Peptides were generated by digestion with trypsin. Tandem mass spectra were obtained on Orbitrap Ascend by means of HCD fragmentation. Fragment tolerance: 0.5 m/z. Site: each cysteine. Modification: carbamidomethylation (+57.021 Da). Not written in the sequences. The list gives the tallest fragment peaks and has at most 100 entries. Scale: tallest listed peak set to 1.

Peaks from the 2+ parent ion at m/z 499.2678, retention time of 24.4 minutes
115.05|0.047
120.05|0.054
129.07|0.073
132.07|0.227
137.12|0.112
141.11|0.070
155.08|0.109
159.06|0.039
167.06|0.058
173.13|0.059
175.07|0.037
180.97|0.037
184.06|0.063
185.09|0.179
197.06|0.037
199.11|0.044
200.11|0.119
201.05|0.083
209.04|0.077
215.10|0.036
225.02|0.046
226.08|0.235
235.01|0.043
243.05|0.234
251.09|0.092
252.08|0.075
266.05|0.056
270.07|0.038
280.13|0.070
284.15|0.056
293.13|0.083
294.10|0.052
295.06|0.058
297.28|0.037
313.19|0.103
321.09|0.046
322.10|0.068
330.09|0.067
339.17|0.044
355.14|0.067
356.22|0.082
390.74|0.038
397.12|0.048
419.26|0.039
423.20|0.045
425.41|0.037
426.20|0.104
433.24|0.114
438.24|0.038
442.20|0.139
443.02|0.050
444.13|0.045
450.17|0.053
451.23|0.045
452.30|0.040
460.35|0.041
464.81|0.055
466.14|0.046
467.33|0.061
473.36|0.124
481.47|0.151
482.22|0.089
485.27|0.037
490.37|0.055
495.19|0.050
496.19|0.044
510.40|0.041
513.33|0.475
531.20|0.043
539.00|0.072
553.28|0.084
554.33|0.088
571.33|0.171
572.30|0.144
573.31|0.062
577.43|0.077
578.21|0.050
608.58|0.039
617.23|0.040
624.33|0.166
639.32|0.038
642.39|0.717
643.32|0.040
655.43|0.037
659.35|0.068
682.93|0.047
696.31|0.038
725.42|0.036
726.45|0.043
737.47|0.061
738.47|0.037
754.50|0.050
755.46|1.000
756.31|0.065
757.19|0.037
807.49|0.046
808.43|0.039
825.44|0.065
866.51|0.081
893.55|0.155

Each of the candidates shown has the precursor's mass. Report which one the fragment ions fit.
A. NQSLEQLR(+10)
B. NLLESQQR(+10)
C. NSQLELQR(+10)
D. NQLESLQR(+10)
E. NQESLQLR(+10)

D; NQLESLQR(+10).

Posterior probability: 0.99
Matched peaks: 185.09 [y1] | 215.10 [a2] | 225.02 [b2-H2O] | 226.08 [b2-NH3] | 243.05 [b2] | 313.19 [y2] | 339.17 [b3-NH3] | 356.22 [b3] | 426.20 [y3] | 433.24 [y7-H2O²⁺] | 442.20 [y7²⁺] | 467.33 [b4-H2O] | 485.27 [b4] | 513.33 [y4] | 554.33 [b5-H2O] | 572.30 [b5] | 573.31 [b5 13C] | 624.33 [y5-H2O] | 642.39 [y5] | 643.32 [y5 13C] | 737.47 [y6-H2O] | 755.46 [y6] | 756.31 [y6 13C] | 866.51 [y7-NH3]